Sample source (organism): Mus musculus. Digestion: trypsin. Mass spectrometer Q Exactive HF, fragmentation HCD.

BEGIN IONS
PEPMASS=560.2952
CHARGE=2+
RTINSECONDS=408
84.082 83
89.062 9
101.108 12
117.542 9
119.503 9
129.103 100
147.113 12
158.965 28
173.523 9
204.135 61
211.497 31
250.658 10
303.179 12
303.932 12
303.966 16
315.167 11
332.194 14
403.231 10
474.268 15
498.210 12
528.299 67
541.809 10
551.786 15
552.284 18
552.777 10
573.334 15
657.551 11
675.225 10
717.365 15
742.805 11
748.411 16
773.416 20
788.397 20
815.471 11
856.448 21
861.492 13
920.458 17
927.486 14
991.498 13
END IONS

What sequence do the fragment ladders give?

Precursor neutral mass is 1118.576 Da (m/z 560.2952, charge state 2+).

y series, read from the C-terminus, starting from water plus a proton (19.018):
y1 147.113: +128.095 = K
y2 204.135: +57.022 = G
y3 332.194: +128.059 = Q
y4 403.231: +71.037 = A
y5 474.268: +71.037 = A
y6 573.334: +99.066 = V
y8 773.416: +200.082 = a mass that would fit A + E
y9 920.458: +147.042 = M(+15.99)
y10 991.498: +71.040 = A
How far from the last y ion to MH+? 128.09 = K

Start at 1.007 (a proton) and follow the b series from the N-terminus:
b(n) 717.365: +716.358 = an open gap
b(n) 788.397: +71.032 = A
Last b ion to MH+ minus water: 313.18 = an open gap

These steps get as far as KAM(ox)<200.082>VAAQGK, leaving the gaps open.

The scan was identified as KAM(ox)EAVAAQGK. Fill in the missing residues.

200.082 = EA (calculated 200.080)
Whole peptide: calculated 1118.575 Da, measured 1118.576.

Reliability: very high
Annotation: 147.113: y1+ +K, 204.135: y2+ +G, 332.194: y3+ +Q, 403.231: y4+ +A, 474.268: y5+ +A, 573.334: y6+ +V, 773.416: y8+ +EA, 920.458: y9+ +M(ox), 991.498: y10+ +A, 717.365: b7+, 788.397: b8+ +A, 129.103: y1-H2O+, 315.167: y3-NH3+, 927.486: y10-CH4SO+, 101.108: a1+, 528.299: parent-CH4SO++, 551.786: parent-NH3++, 84.082: imm K-NH3, 552.284: parent-NH3++ iso1